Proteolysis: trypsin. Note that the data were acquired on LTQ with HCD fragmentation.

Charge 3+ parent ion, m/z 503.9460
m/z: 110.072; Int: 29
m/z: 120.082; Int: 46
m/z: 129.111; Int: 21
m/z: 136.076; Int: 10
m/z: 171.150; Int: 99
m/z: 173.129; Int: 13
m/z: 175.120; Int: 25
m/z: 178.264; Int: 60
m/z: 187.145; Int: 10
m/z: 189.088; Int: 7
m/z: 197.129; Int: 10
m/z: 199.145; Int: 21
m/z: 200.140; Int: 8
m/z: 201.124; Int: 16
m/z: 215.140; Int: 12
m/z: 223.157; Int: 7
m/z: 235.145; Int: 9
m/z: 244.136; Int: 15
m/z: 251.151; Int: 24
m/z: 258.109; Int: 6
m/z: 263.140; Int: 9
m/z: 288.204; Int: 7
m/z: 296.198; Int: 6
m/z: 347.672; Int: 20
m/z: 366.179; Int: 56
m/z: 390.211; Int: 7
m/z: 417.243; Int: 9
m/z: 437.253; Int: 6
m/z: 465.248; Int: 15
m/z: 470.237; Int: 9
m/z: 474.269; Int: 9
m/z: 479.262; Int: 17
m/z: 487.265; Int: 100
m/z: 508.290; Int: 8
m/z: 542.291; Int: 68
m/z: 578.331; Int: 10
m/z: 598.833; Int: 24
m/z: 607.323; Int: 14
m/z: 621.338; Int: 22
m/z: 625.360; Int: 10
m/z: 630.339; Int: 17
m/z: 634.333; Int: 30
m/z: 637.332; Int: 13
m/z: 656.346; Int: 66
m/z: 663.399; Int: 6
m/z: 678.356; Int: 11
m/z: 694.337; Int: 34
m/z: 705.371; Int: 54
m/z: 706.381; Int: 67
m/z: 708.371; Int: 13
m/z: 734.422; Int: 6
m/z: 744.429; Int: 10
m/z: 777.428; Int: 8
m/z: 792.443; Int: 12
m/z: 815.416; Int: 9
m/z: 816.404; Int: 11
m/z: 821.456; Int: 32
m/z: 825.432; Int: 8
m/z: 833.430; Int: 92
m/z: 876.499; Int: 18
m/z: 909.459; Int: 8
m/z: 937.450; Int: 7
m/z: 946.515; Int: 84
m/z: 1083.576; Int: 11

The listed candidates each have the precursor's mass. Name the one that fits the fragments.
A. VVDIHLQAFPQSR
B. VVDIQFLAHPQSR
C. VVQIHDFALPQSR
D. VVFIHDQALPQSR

Answer: A
Count the b and y ions that match: 14 for A, 9 for B, 6 for C and 6 for D.

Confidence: confident, 99%
Peak assignments: 110.07 immonium H, 120.08 immonium F, 171.15 a2, 175.12 y1, 199.15 b2, 223.16 internal IH-CO, 244.14 y4^2, 251.15 internal IH, 366.18 internal DIH, 390.21 y3, 465.25 y8-NH3^2, 470.24 y4-NH3, 479.26 internal DIHL, 487.27 y4, 542.29 y9^2, 598.83 y10^2, 634.33 y5, 656.35 y11^2, 705.37 y6, 815.42 y7-H2O, 816.40 y7-NH3, 833.43 y7, 876.50 b8, 946.52 y8, 1083.58 y9